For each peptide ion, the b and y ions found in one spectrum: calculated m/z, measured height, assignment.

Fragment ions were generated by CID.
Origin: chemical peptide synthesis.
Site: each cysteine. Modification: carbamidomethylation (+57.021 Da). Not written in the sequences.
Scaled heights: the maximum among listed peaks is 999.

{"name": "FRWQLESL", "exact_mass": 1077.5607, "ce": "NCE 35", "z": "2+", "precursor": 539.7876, "MZ": [219.134,461.261,466.253,474.240,618.315,731.399,860.441,947.473], "RelativeIntensity": [555,111,222,444,333,555,999,222], "ion": ["y2","y4","y7++","b7++","b4","b5","b6","b7"]}

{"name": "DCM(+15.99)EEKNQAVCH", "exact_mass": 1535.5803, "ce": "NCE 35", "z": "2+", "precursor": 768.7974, "MZ": [276.065,316.107,415.176,423.100,486.213,552.143,561.713,611.247,614.271,631.269,681.185,691.263,711.284,728.314,809.280,856.409,923.323,985.452,1051.382,1114.495,1122.419,1221.487,1261.530,1381.518], "RelativeIntensity": [40,420,160,50,170,90,50,10,60,140,180,50,999,490,20,320,70,190,90,120,180,500,20,270], "ion": ["b2","y2","y3","b3","y4","b4","b9++","b10++","y5","y10++","b5","b11++","y11++","y6","b6","y7","b7","y8","b8","y9","b9","b10","y10","b11"]}

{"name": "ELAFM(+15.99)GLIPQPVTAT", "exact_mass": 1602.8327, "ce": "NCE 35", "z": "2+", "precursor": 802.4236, "MZ": [292.150,488.271,608.275,616.330,713.383,778.380,826.467,891.464,996.572,1116.576,1143.608,1312.697], "RelativeIntensity": [20,130,30,10,999,250,250,959,30,160,10,80], "ion": ["y3","y5","b5","y6","y7","b7","y8","b8","y10","b10","y11","b12"]}

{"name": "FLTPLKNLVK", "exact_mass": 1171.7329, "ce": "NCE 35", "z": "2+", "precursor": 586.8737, "MZ": [246.181,261.160,357.747,362.207,406.274,456.797,464.287,473.308,513.340,572.344,601.403,714.487,811.540,814.482,912.588,927.566,1025.672,1026.635], "RelativeIntensity": [20,240,20,240,210,909,20,50,70,20,40,40,999,20,380,90,10,180], "ion": ["y2","b2","y6++","b3","y7++","y8++","b8++","y4","y9++","b5","y5","y6","y7","b7","y8","b8","y9","b9"]}

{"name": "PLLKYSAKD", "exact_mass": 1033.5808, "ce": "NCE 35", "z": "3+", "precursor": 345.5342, "MZ": [134.045,211.144,226.665,262.140,292.140,308.197,324.228,333.177,356.187,387.231,412.729,420.209,451.279,452.323,469.271,583.272,711.367,773.456], "RelativeIntensity": [110,220,70,60,320,230,170,140,70,20,999,360,170,170,729,200,40,20], "ion": ["y1","b2","b4++","y2","y5++","b5++","b3","y3","y6++","b7++","y7++","y4","b8++","b4","y8++","y5","y6","b7"]}

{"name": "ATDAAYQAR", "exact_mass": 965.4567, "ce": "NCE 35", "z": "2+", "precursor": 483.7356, "MZ": [173.092,175.119,246.156,288.119,304.661,340.180,359.156,374.215,397.693,430.193,448.217,537.278,593.257,608.315,679.352,721.315,792.352,794.379], "RelativeIntensity": [160,70,180,150,20,10,360,320,160,529,120,999,190,799,290,140,100,789], "ion": ["b2","y1","y2","b3","y5++","y6++","b4","y3","y7++","b5","y8++","y4","b6","y5","y6","b7","b8","y7"]}

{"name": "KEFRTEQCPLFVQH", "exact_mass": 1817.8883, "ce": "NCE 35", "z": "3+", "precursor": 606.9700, "MZ": [265.640,284.135,370.708,383.204,396.206,405.213,450.723,460.235,514.753,530.272,540.251,561.314,588.777,643.356,645.319,662.362,707.848,718.853,740.409,768.387,781.383,791.405,832.417,845.904,900.440,919.463,1079.494,1535.767], "RelativeIntensity": [30,30,130,60,20,10,60,70,20,140,320,10,50,50,200,30,30,310,440,390,410,50,869,999,60,50,30,20], "ion": ["y4++","y2","y6++","y3","b6++","b3","y7++","b7++","y8++","y4","b8++","b4","b9++","y5","b10++","b5","y11++","b11++","y6","b12++","y12++","b6","b13++","y13++","y7","b7","b8","b12"]}